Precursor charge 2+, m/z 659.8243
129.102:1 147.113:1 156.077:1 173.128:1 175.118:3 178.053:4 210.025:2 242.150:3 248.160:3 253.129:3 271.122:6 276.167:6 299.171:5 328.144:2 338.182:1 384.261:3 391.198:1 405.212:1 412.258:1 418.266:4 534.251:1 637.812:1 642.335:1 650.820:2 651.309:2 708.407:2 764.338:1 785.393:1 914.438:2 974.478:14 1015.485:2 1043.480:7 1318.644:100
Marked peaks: 1318.644 is prec; 974.478 is y8; 1043.480 is b8; 276.167 is y2; 175.118 is y1; 914.438 is b7; 1015.485 is a8; 650.820 is prec-H2O^2; 651.309 is prec-NH3^2; 328.144 is b2-NH3; 764.338 is y6; 785.393 is b6; 405.212 is y3; 534.251 is y4
Interpretation: [Carbamidomethyl]-MRPLTEEETR - 70% or none of these - 30%

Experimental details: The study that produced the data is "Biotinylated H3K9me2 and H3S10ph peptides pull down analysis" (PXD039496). Source species: Mus musculus. Proteolysis: trypsin. Which instrument? Orbitrap Fusion Lumos. Note that fragments of known charge are reported as if singly charged.